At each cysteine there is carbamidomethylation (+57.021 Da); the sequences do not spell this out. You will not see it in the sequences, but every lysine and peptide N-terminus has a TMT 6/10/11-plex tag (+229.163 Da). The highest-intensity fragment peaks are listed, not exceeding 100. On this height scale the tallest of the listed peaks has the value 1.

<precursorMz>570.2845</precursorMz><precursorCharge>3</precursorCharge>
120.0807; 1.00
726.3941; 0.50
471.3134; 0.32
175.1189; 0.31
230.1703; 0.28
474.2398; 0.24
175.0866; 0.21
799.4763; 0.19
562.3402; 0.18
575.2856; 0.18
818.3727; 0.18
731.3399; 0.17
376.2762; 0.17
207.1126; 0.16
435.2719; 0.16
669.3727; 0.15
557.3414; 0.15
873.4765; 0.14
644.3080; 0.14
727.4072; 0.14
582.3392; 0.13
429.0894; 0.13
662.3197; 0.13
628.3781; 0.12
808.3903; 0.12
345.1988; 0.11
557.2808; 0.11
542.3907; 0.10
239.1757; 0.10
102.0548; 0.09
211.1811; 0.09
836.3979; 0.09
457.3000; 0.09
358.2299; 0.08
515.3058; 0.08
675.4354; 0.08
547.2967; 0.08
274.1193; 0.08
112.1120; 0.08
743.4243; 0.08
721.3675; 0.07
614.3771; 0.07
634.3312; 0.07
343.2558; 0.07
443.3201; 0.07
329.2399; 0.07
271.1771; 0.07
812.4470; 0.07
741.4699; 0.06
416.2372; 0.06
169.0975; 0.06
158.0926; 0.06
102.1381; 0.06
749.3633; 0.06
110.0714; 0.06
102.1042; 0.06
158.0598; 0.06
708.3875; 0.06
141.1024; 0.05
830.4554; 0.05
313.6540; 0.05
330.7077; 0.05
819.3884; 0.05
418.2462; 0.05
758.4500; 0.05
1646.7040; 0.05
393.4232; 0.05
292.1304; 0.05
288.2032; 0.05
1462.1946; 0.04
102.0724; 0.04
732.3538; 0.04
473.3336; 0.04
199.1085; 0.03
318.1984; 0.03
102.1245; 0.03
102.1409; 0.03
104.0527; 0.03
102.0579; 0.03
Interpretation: DETSSSFGSFFLR
Conf.: secure, 99%
PTMs: only the fixed ones | Chemical formula: C74[13C]4H114N17[15N]O25 | Error: +0.6 ppm | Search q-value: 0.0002 | Protein match: Leucine-rich PPR motif-containing protein, mitochondrial (Lrpprc, Q5SGE0) | Measured neutral mass: 1707.832 Da | Order not shown by the fragments: S5-F7
Marked peaks:
- 102.0548: Imm-E
- 120.0807: Imm-F
- 158.0926: y1-NH3
- 175.1189: y1
- 230.1703: cleaved tag
- 271.1771: y2-NH3
- 274.1193: int(SFG-H2O)
- 288.2032: y2
- 292.1304: int(SFG)
- 345.1988: b1
- 418.2462: y3-NH3
- 435.2719: y3
- 474.2398: b2
- 547.2967: a3
- 557.2808: b3-H2O
- 575.2856: b3
- 582.3392: y4
- 644.3080: b4-H2O
- 662.3197: b4
- 669.3727: y5
- 708.3875: y6-H2O
- 726.3941: y6
- 731.3399: b5-H2O
- 818.3727: b6-H2O

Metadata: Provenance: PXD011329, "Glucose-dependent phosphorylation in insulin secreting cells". This one is from Rattus norvegicus. Sample conditions: strain: INS-1E; material: cell lysate; medium: Krebs-Ringer bicarbonate HEPES buffer; multiplexed conditions: high glucose 16.7 mM and low glucose 2.5 mM at 5, 30 and 60 min. Proteins were subjected to digestion with trypsin. Source instrument: LTQ Orbitrap Elite.